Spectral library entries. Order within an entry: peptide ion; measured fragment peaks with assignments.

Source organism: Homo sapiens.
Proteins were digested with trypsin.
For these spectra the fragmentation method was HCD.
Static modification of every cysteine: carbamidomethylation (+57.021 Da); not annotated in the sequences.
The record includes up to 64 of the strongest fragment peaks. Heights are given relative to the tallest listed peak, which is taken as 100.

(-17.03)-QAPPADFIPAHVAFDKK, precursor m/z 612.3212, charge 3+
110.071 99 immonium H
120.081 42 immonium F
129.102 87 y1-18
130.086 28 y1-17
136.076 16
141.102 15 internal-AP-28
147.112 48 y1
155.081 11 a2
169.097 18 internal-AP
175.119 10
183.076 10 b2
197.092 14
226.118 11
233.164 9
235.107 12
237.134 9 internal-HV
244.129 13 internal-DK
257.197 13 y2-18
263.102 21 b3-17
266.149 14 internal-APP
275.207 71 y2
280.129 50 b3
284.124 45 internal-PAD
306.154 13 internal-PAH
334.139 18 internal-ADF
355.069 10
357.066 15
377.180 15 b4
381.176 56 internal-PPAD
390.233 9 y3
403.195 25
405.225 13 internal-PAHV
422.736 20 y7^2+
431.191 50 b5-17
459.746 20
473.742 54
476.262 13 internal-PAHVA
506.782 44 y9^2+
516.281 14
519.278 14 y14^3+
523.275 16
528.245 21 internal-PPADF
537.300 9 y4
544.276 17 internal-PADFI
551.630 29 y15^3+
551.964 34 y15^3+ 13C
558.795 14
570.264 11
608.340 39 y5
623.329 11 internal-PAHVAF
641.325 27 internal-PPADFI
661.328 8
689.842 18
694.367 8 y12^2+
707.407 31 y6
738.358 31
778.416 11 y14^2+
778.918 12 y14^2+ 13C
809.417 37
844.466 15 y7
866.447 17
903.444 9
994.540 9 y9-18
1012.555 100 y9
How sure: confident

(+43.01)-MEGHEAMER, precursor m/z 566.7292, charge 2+
183.188 6
188.073 4
195.088 8 internal-GH
233.095 9 internal-ME-28
261.089 8 internal-ME
304.095 6 b2
304.159 4 y2
318.112 4
324.129 6 internal-EGH
383.252 6
386.673 41 y6^2+
397.664 9
415.184 44 y7^2+
427.174 7
435.204 11 y3
455.169 5
470.181 7 a4
470.700 27 y8-18^2+
479.705 32 y8^2+
481.147 5
498.175 8 b4
506.239 43 y4
527.215 8
534.283 10
534.813 13
536.218 7
545.225 100
546.775 8
547.290 6
549.205 8
552.818 12
553.320 21
553.793 14
557.711 4
558.214 43 precursor-17^2+
584.209 6
610.192 4
617.273 5 y5-18
627.217 6 b5
635.280 64 y5
655.241 4
698.253 4 b6
755.335 4
772.338 19 y6
806.383 5
829.361 53 y7
868.426 17
870.376 6
888.411 6
919.462 33
927.378 6
932.421 19
937.503 5
940.384 5 y8-18
942.451 21
958.402 28 y8
972.484 9
982.426 5
983.458 45
989.535 4
990.536 12
997.415 10
1001.497 10
1002.472 4
How sure: confident